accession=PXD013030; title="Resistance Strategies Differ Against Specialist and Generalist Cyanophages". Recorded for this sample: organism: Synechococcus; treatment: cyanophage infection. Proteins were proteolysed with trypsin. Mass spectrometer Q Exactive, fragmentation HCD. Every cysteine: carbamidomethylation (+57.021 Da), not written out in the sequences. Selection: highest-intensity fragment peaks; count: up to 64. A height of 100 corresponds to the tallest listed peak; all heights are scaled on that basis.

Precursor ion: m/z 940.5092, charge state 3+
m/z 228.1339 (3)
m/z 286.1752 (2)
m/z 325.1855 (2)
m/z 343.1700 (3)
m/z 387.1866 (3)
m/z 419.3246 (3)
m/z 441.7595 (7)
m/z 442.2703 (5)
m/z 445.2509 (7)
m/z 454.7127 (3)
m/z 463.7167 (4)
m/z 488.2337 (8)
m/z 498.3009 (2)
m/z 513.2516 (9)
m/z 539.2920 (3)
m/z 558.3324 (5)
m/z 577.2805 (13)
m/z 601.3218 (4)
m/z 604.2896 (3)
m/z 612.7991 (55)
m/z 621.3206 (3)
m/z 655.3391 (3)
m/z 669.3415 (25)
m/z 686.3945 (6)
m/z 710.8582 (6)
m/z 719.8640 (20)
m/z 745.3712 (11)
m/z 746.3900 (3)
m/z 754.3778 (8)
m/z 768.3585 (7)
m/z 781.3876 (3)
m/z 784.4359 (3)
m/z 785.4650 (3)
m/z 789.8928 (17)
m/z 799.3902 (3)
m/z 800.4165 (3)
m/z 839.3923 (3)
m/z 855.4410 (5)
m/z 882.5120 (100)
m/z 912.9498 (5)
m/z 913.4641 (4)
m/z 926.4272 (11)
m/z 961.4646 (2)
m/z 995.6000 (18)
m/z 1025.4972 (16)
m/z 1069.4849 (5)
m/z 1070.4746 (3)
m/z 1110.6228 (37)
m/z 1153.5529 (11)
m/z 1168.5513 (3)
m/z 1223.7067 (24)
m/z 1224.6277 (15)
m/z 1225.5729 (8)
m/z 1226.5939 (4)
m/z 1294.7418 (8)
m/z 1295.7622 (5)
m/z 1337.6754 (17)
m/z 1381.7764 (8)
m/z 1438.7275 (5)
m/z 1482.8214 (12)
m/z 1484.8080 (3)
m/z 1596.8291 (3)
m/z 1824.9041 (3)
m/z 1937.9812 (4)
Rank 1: RGEPVNDSAVQAITSALDIPVQLGGGVR (probable)
Molecular formula: C120H203N37O41
Calculated monoisotopic mass: 2818.4937 Da
Precursor error: +4.3 ppm
Explained intensity: 82%
Neutral mass: 2818.506 Da
Order not fixed by the main ion series: R1-E3, P4-V5, N6-D7, S8-A9, G24-R28
Annotation:
m/z 228.1339 (3) = internal VQ
m/z 286.1752 (2) = internal AIT
m/z 325.1855 (2) = internal PVQ
m/z 343.1700 (3) = b3
m/z 387.1866 (3) = internal SALD
m/z 419.3246 (3) = none
m/z 441.7595 (7) = y9²⁺
m/z 442.2703 (5) = none
m/z 445.2509 (7) = y5
m/z 454.7127 (3) = b9-H2O²⁺
m/z 463.7167 (4) = b9²⁺
m/z 488.2337 (8) = none
m/z 498.3009 (2) = y10²⁺
m/z 513.2516 (9) = b10²⁺
m/z 539.2920 (3) = b5
m/z 558.3324 (5) = y6
m/z 577.2805 (13) = b11²⁺
m/z 601.3218 (4) = none
m/z 604.2896 (3) = b12-NH3²⁺
m/z 612.7991 (55) = b12²⁺
m/z 621.3206 (3) = none
m/z 655.3391 (3) = none
m/z 669.3415 (25) = b13²⁺
m/z 686.3945 (6) = y7
m/z 710.8582 (6) = b14-H2O²⁺
m/z 719.8640 (20) = b14²⁺
m/z 745.3712 (11) = none
m/z 746.3900 (3) = none
m/z 754.3778 (8) = b15-H2O²⁺
m/z 768.3585 (7) = b7
m/z 781.3876 (3) = none
m/z 784.4359 (3) = none
m/z 785.4650 (3) = y8
m/z 789.8928 (17) = b16-H2O²⁺
m/z 799.3902 (3) = none
m/z 800.4165 (3) = none
m/z 839.3923 (3) = none
m/z 855.4410 (5) = b17²⁺
m/z 882.5120 (100) = y9
m/z 912.9498 (5) = b18²⁺
m/z 913.4641 (4) = none
m/z 926.4272 (11) = b9
m/z 961.4646 (2) = none
m/z 995.6000 (18) = y10
m/z 1025.4972 (16) = b10
m/z 1069.4849 (5) = none
m/z 1070.4746 (3) = none
m/z 1110.6228 (37) = y11
m/z 1153.5529 (11) = b11
m/z 1168.5513 (3) = none
m/z 1223.7067 (24) = y12
m/z 1224.6277 (15) = none
m/z 1225.5729 (8) = none
m/z 1226.5939 (4) = none
m/z 1294.7418 (8) = y13
m/z 1295.7622 (5) = none
m/z 1337.6754 (17) = b13
m/z 1381.7764 (8) = y14
m/z 1438.7275 (5) = b14
m/z 1482.8214 (12) = y15
m/z 1484.8080 (3) = none
m/z 1596.8291 (3) = none
m/z 1824.9041 (3) = b18
m/z 1937.9812 (4) = b19